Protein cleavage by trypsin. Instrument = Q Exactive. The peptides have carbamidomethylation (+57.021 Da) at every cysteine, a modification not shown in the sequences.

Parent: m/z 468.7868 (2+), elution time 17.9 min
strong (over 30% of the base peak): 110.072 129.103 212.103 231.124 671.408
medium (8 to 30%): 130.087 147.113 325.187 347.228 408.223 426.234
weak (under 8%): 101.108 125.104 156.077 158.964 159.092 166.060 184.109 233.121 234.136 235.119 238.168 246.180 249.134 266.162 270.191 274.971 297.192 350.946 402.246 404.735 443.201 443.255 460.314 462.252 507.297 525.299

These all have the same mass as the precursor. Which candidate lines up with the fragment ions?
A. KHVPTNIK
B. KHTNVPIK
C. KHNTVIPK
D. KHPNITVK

KHPNITVK, choice D. Counting the matched b and y ions gives 4 for A, 4 for B, 4 for C and 7 for D.

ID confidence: 99%
Peaks accounted for: 147.11: y1; 246.18: y2; 347.23: y3; 460.31: y4; 671.41: y6; 404.74: y7++; 266.16: b2; 129.10: y1-H2O; 130.09: y1-NH3; 249.13: b2-NH3; 101.11: a1; 238.17: a2; 325.19: int. PNI; 426.23: int. PNIT; 525.30: int. PNITV; 110.07: H immonium